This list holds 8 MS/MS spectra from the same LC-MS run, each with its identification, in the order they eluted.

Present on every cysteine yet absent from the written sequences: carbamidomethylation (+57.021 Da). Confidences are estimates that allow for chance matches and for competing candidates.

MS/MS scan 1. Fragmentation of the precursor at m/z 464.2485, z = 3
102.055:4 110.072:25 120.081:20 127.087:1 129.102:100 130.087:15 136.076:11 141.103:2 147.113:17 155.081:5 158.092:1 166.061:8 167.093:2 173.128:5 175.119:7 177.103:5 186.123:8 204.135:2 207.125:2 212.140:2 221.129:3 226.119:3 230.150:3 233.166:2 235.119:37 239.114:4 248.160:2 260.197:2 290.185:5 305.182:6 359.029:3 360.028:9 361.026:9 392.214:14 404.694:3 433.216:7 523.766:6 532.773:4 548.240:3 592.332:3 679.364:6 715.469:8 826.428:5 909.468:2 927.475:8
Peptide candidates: {"TKPHTFSSISGTK": "99%"}
Calculated monoisotopic mass: 1389.7252 Da; Backbone bonds with an ion: 10 of 12; Protein: Prohibitin-3, mitochondrial (PHB3, O04331); Position in protein: 76-88; Organism: Arabidopsis thaliana; Neutral mass: 1389.724 Da
Fragment ions:
* 110.072 = immonium H
* 120.081 = immonium F
* 129.102 = y1-H2O
* 130.087 = y1-NH3
* 147.113 = y1
* 212.140 = b2-H2O
* 230.150 = b2
* 248.160 = y2
* 305.182 = y3
* 392.214 = y4
* 523.766 = y10-H2O(2+)
* 532.773 = y10(2+)
* 592.332 = y6
* 679.364 = y7
* 826.428 = y8
* 909.468 = y9-H2O
* 927.475 = y9

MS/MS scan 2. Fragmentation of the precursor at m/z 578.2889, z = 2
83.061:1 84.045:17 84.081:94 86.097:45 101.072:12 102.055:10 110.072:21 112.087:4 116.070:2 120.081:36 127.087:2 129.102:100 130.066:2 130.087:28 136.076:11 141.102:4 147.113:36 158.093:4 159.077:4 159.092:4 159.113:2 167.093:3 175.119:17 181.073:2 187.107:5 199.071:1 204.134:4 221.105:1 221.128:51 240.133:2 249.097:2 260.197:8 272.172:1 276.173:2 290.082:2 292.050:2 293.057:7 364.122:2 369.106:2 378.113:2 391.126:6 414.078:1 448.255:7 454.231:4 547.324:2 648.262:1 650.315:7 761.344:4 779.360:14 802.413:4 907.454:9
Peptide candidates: {"TFKETCEIK": "99%"}
Calculated monoisotopic mass: 1154.5642 Da; Backbone bonds with an ion: 5 of 8; Neutral mass: 1154.563 Da
Fragment ions:
* 84.045 = immonium E-H2O
* 84.081 = immonium K-NH3
* 86.097 = immonium L/I
* 102.055 = immonium E
* 120.081 = immonium F
* 129.102 = y1-H2O
* 130.087 = y1-NH3
* 147.113 = y1
* 221.128 = a2
* 260.197 = y2
* 391.126 = int ETC
* 454.231 = y7(2+)
* 650.315 = y5
* 761.344 = y6-H2O
* 779.360 = y6
* 907.454 = y7

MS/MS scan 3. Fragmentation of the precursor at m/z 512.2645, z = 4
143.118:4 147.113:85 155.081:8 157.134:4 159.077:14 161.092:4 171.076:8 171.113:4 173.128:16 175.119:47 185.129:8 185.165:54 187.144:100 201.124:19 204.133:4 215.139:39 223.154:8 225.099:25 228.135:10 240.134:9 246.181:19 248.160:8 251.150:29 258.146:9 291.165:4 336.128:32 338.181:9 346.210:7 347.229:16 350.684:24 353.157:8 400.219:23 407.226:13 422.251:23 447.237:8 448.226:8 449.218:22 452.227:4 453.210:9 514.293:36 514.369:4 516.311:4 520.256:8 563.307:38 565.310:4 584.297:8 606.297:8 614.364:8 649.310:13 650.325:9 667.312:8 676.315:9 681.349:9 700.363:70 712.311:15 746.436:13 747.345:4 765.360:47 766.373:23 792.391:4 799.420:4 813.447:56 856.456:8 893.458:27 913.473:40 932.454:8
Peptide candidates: {"LVQSHLASSTEKDDSTTVK": "90%"}
Calculated monoisotopic mass: 2045.0277 Da; Backbone bonds with an ion: 7 of 18; Protein: Rab escort protein 1 (REP, Q8LLD4); Position in protein: 196-214; Organism: Arabidopsis thaliana; Neutral mass: 2045.029 Da
Fragment ions:
* 147.113 = y1
* 185.165 = a2
* 246.181 = y2
* 338.181 = int SHL
* 347.229 = y3
* 353.157 = int QSH
* 447.237 = y8(2+)
* 452.227 = int VQSH
* 565.310 = b5
* 649.310 = y12(2+)
* 676.315 = y13-NH3(2+)
* 747.345 = y7-H2O
* 765.360 = y7
* 893.458 = y8

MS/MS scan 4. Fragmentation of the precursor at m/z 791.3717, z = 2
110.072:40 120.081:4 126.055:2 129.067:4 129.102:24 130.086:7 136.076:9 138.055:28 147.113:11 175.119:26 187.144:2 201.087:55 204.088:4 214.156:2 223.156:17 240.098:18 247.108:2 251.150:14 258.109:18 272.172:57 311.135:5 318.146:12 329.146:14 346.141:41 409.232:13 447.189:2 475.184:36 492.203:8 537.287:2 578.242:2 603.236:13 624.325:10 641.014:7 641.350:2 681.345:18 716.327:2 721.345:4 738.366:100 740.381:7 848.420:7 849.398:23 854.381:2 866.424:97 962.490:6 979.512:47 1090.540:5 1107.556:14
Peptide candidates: {"(pyro)-QYAEQIQGGSQHPR": "99%"}
Calculated monoisotopic mass: 1580.7332 Da; Backbone bonds with an ion: 11 of 13; Neutral mass: 1580.729 Da
Fragment ions:
* 110.072 = immonium H
* 136.076 = immonium Y
* 175.119 = y1
* 201.087 = int AE
* 240.098 = int EQ-H2O
* 247.108 = a2
* 258.109 = int EQ
* 272.172 = y2
* 311.135 = int AEQ-H2O
* 318.146 = a3
* 329.146 = int AEQ
* 346.141 = b3
* 409.232 = y3
* 447.189 = a4
* 475.184 = b4
* 537.287 = y4
* 624.325 = y5
* 681.345 = y6
* 716.327 = b6
* 721.345 = y7-NH3
* 738.366 = y7
* 848.420 = y8-H2O
* 849.398 = y8-NH3
* 866.424 = y8
* 962.490 = y9-NH3
* 979.512 = y9
* 1090.540 = y10-NH3

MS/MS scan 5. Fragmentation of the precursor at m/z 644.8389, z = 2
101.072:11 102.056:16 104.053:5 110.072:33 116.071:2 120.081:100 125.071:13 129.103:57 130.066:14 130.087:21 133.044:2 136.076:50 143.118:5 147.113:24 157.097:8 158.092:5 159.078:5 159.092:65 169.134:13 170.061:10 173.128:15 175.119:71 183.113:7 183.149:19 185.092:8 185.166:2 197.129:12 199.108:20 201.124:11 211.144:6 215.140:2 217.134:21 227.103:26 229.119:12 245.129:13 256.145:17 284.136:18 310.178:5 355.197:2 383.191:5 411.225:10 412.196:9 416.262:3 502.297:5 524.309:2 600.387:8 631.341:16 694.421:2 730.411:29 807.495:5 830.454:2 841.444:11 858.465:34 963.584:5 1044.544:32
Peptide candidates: {"FPWQVEVIDR": "99%"}
Calculated monoisotopic mass: 1287.6612 Da; Backbone bonds with an ion: 6 of 9; Neutral mass: 1287.663 Da
Fragment ions:
* 101.072 = immonium Q
* 102.056 = immonium E
* 120.081 = immonium F
* 158.092 = y1-NH3
* 159.092 = immonium W
* 175.119 = y1
* 201.124 = int VE-CO
* 217.134 = a2
* 229.119 = int VE
* 245.129 = b2
* 412.196 = int PWQ
* 502.297 = y4
* 631.341 = y5
* 730.411 = y6
* 841.444 = y7-NH3
* 858.465 = y7
* 1044.544 = y8

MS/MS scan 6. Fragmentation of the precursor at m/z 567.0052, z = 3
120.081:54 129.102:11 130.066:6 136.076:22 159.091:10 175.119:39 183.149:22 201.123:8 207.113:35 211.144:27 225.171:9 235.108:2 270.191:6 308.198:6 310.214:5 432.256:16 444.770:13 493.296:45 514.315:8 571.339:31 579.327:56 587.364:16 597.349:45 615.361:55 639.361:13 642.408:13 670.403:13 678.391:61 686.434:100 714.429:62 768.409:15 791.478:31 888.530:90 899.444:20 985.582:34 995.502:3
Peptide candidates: {"RLPFTVPPLVFSAVR": "99%"}
Calculated monoisotopic mass: 1697.9981 Da; Backbone bonds with an ion: 10 of 14; Neutral mass: 1697.994 Da
Fragment ions:
* 120.081 = immonium F
* 175.119 = y1
* 183.149 = int LP-CO
* 201.123 = int TV
* 207.113 = int FS-CO
* 211.144 = int LP
* 235.108 = int FS
* 270.191 = b2
* 308.198 = int PPL
* 310.214 = int PLV
* 432.256 = y4
* 444.770 = y8(2+)
* 493.296 = y9(2+)
* 514.315 = b4
* 579.327 = y5
* 587.364 = a5
* 597.349 = b5-H2O
* 615.361 = b5
* 678.391 = y6
* 686.434 = a6
* 714.429 = b6
* 791.478 = y7
* 888.530 = y8
* 985.582 = y9

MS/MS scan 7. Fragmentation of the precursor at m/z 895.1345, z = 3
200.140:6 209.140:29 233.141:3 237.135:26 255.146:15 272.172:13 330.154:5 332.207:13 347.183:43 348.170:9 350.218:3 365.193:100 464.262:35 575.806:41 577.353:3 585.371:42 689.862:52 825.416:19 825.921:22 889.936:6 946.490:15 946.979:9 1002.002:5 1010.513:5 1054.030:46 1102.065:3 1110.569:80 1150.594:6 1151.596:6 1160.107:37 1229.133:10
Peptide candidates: {"NLHVLSQLEGVDLDMYRDTVLPR": "99%"}
Calculated monoisotopic mass: 2682.3799 Da; Backbone bonds with an ion: 11 of 22; Neutral mass: 2682.382 Da
Fragment ions:
* 200.140 = a2
* 209.140 = int HV-CO
* 237.135 = int HV
* 255.146 = y2-NH3
* 272.172 = y2
* 347.183 = b3-H2O
* 348.170 = b3-NH3
* 350.218 = int LHV
* 365.193 = b3
* 464.262 = b4
* 575.806 = y9(2+)
* 585.371 = y5
* 689.862 = y11(2+)
* 825.416 = y14(2+)
* 825.921 = y14(2+)+i
* 889.936 = y15(2+)
* 946.490 = y16(2+)
* 1002.002 = y17-NH3(2+)
* 1010.513 = y17(2+)
* 1054.030 = y18(2+)
* 1102.065 = y19-NH3(2+)
* 1110.569 = y19(2+)
* 1151.596 = y20-NH3(2+)
* 1160.107 = y20(2+)

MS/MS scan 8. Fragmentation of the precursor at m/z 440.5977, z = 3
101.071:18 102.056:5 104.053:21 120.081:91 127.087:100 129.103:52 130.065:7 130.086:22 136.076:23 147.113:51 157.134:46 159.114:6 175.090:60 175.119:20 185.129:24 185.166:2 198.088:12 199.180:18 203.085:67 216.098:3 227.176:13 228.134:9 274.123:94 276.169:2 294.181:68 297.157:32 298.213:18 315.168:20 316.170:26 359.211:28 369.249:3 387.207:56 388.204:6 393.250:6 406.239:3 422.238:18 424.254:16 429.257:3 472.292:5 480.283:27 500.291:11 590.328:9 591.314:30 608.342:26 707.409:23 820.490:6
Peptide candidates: {"AMAIILVQSVFK": "99%"}
Calculated monoisotopic mass: 1318.7683 Da; Backbone bonds with an ion: 10 of 11; Neutral mass: 1318.771 Da
Fragment ions:
* 101.071 = immonium Q
* 104.053 = immonium M
* 120.081 = immonium F
* 129.103 = y1-H2O
* 130.086 = y1-NH3
* 147.113 = y1
* 157.134 = int AI-CO
* 175.090 = a2
* 185.129 = int AI
* 198.088 = int QS-H2O
* 199.180 = int II-CO
* 203.085 = b2
* 216.098 = int QS
* 227.176 = int II
* 228.134 = int VQ
* 274.123 = b3
* 276.169 = y2-H2O
* 294.181 = y2
* 297.157 = int VQS-H2O
* 298.213 = int AII
* 315.168 = int VQS
* 316.170 = int MAI
* 359.211 = a4
* 387.207 = b4
* 393.250 = y3
* 429.257 = int MAII
* 480.283 = y4
* 500.291 = b5
* 590.328 = y5-H2O
* 591.314 = y5-NH3
* 608.342 = y5
* 707.409 = y6
* 820.490 = y7

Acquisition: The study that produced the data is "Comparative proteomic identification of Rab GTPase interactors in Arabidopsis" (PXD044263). This one is from Arabidopsis thaliana. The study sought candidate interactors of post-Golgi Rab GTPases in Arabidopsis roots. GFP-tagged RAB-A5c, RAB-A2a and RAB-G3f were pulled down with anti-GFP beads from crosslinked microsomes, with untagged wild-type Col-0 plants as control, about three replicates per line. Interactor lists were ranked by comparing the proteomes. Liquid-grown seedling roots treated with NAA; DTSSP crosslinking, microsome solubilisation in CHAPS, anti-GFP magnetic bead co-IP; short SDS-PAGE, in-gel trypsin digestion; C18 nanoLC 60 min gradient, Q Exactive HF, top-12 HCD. Recorded for this sample: strain: Col-0; material: roots; treatment: naphthyl acetic acid; dose: 5 µM; time: 3 days after treatment (17 days growth); medium: 0.3x Murashige and Skoog, 1% sucrose, liquid; extract: anti-GFP co-immunoprecipitation of crosslinked microsomes. Proteins were proteolysed with trypsin.